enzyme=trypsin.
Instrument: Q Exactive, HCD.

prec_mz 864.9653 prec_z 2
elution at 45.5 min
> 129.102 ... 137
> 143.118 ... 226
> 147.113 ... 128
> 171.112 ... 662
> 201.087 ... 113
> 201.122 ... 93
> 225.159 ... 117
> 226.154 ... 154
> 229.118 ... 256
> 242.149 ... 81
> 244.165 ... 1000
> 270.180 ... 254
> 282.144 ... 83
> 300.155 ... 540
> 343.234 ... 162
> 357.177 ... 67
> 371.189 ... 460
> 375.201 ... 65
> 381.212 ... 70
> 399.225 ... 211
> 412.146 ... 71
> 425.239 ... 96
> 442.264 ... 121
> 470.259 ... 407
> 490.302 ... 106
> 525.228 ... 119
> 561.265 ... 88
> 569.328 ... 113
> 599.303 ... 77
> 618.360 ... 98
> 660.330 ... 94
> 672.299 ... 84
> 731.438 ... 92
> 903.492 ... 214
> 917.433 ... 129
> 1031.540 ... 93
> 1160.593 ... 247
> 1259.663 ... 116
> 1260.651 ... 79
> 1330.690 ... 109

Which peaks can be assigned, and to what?
mz,ion
147.11,y1 +K
244.17,y2 +P
343.23,y3 +V
490.30,y4 +F
618.36,y5 +Q
731.44,y6 +I
903.49,y8 +GD
1160.59,y10 +EQ
1259.66,y11 +V
1330.69,y12 +A
171.11,b2 +VA
270.18,b3 +V
399.23,b4 +E
470.26,b5 +A
569.33,b6 +V
129.10,y1-18
226.15,y2-18
381.21,b4-18
143.12,a2
442.26,a5
201.09,internal EA
201.12,internal VE-28
229.12,internal VE
242.15,internal IQ
282.14,internal AVE-18
300.16,internal AVE
357.18,internal VEQ
371.19,internal AVEA
375.20,internal QFV

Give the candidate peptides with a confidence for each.
VAVEAVEQGDIQFVPK, 0.99